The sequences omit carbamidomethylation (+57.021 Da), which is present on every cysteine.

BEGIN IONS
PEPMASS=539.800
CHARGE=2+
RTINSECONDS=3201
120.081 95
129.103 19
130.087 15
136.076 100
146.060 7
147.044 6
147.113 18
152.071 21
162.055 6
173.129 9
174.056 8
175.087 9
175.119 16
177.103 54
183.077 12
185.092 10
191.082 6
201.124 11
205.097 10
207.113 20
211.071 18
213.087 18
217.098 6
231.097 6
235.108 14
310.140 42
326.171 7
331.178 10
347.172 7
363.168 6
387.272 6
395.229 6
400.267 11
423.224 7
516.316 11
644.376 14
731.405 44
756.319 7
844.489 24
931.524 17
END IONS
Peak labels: [(175.119, "y1 +R"), (387.272, "y3 +VL"), (516.316, "y4 +E"), (644.376, "y5 +Q"), (731.405, "y6 +S"), (844.489, "y7 +L"), (931.524, "y8 +S"), (235.108, "b2 +FS"), (217.098, "b2-H2O"), (207.113, "a2"), (120.081, "immonium F")]
Putative peptide: FSLSQEVLR
Chance of being right: 99%
PTMs: none
Formula: C48H79N13O15
Explained intensity: 36%
Protein: Stimulator of interferon genes protein (STING1, Q86WV6)
Species: Homo sapiens
Precursor neutral mass: 1077.585 Da
Cleavage: one end was not made by the enzyme
Order taken from the database: V7-L8

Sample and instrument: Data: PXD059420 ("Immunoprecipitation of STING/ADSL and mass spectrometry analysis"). Sampled organism(s): Homo sapiens. Conditions of this sample: strain: BT-549; material: cells; genotype: Flag-STING expression; treatment: anti-Flag immunoprecipitation. Digestion protease: trypsin. Fragment spectra were generated by HCD and measured on LTQ Orbitrap Elite.